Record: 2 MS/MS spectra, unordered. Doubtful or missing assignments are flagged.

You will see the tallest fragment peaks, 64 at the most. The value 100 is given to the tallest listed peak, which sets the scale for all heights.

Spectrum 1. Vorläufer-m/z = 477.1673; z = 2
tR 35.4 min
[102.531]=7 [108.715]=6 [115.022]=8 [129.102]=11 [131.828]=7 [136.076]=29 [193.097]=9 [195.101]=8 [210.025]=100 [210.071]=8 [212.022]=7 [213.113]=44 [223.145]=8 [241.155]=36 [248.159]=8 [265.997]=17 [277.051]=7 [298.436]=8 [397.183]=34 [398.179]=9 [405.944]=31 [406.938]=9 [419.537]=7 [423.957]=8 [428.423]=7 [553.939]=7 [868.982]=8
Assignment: unidentified

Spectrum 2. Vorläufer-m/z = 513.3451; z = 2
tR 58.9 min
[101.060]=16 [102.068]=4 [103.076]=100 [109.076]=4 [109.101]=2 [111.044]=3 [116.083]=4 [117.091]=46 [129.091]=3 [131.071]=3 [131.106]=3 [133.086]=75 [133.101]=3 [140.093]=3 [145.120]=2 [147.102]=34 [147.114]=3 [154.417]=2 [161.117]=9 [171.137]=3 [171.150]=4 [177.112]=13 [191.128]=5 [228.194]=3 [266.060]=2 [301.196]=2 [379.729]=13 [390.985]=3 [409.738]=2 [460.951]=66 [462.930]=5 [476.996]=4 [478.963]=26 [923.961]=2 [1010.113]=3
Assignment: no confident match

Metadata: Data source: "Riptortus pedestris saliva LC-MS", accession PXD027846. The sample was sourced from Riptortus pedestris. Proteomic survey of the saliva of the bean bug Riptortus pedestris, a soybean pest, to find salivary proteins that may act as effectors on plant defenses. Saliva was collected from males, females and fourth-instar nymphs feeding on sucrose solution, and proteins were identified separately for each group. enzyme=trypsin. Spectra were acquired on Q Exactive.